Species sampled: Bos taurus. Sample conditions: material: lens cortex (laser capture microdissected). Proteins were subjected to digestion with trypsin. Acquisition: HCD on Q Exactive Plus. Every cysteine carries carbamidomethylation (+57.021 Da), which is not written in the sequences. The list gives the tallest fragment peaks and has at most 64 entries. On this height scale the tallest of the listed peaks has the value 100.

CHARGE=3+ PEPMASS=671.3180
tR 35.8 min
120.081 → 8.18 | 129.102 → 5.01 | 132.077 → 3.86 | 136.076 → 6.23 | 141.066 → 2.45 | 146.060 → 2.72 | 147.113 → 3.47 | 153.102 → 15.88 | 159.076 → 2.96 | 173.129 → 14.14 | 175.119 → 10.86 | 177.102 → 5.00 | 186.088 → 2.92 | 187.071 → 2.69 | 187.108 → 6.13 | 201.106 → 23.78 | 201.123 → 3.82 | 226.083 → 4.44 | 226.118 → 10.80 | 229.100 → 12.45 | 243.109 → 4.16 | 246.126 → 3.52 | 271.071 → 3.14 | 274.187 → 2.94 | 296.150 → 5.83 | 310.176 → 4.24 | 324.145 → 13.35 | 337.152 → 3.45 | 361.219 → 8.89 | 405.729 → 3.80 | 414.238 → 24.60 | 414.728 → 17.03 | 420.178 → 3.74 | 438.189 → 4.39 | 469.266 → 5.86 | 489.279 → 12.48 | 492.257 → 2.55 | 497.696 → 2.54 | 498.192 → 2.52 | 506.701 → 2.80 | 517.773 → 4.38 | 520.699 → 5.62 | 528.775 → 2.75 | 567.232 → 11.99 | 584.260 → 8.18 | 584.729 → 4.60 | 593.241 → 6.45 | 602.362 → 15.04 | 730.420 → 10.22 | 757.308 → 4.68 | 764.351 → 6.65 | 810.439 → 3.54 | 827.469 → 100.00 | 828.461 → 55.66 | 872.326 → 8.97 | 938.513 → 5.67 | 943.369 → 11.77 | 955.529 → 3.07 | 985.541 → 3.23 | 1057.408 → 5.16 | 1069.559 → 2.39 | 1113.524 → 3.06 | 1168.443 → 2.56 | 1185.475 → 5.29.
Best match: HWNEW[Trp->Kynurenin]DANQPQLQSVR - probable
Formula: C87H126N28O28
Theoretical neutral mass: 2010.9296 Da
Mass error: +1.3 ppm
Share of listed intensity explained: 58%
Cleavages seen: 14 of 15
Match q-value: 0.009
Protein match: Beta-crystallin B3 (CRYBB3, P19141)
Protein positions: 180-195
Taxon: Bos taurus
Marked peaks:
120.081 → 8.18 n/a | 129.102 → 5.01 n/a | 132.077 → 3.86 n/a | 136.076 → 6.23 n/a | 141.066 → 2.45 n/a | 146.060 → 2.72 n/a | 147.113 → 3.47 n/a | 153.102 → 15.88 n/a | 159.076 → 2.96 internal DA-28 | 173.129 → 14.14 n/a | 175.119 → 10.86 y1 | 177.102 → 5.00 n/a | 186.088 → 2.92 internal AN | 187.071 → 2.69 internal DA | 187.108 → 6.13 internal SV | 201.106 → 23.78 n/a | 201.123 → 3.82 n/a | 226.083 → 4.44 n/a | 226.118 → 10.80 internal QP | 229.100 → 12.45 n/a | 243.109 → 4.16 internal NQ | 246.126 → 3.52 n/a | 271.071 → 3.14 n/a | 274.187 → 2.94 y2 | 296.150 → 5.83 a2 | 310.176 → 4.24 n/a | 324.145 → 13.35 b2 | 337.152 → 3.45 n/a | 361.219 → 8.89 y3 | 405.729 → 3.80 y7-17^2 | 414.238 → 24.60 y7^2 | 414.728 → 17.03 n/a | 420.178 → 3.74 b3-18 | 438.189 → 4.39 b3 | 469.266 → 5.86 y8-18^2 | 489.279 → 12.48 y4 | 492.257 → 2.55 n/a | 497.696 → 2.54 n/a | 498.192 → 2.52 n/a | 506.701 → 2.80 n/a | 517.773 → 4.38 n/a | 520.699 → 5.62 b8-17^2 | 528.775 → 2.75 n/a | 567.232 → 11.99 b4 | 584.260 → 8.18 n/a | 584.729 → 4.60 b9-17^2 | 593.241 → 6.45 b9^2 | 602.362 → 15.04 y5 | 730.420 → 10.22 y6 | 757.308 → 4.68 b5 | 764.351 → 6.65 n/a | 810.439 → 3.54 y7-17 | 827.469 → 100.00 y7 | 828.461 → 55.66 n/a | 872.326 → 8.97 b6 | 938.513 → 5.67 y8-17 | 943.369 → 11.77 b7 | 955.529 → 3.07 y8 | 985.541 → 3.23 n/a | 1057.408 → 5.16 b8 | 1069.559 → 2.39 y9 | 1113.524 → 3.06 n/a | 1168.443 → 2.56 b9-17 | 1185.475 → 5.29 b9.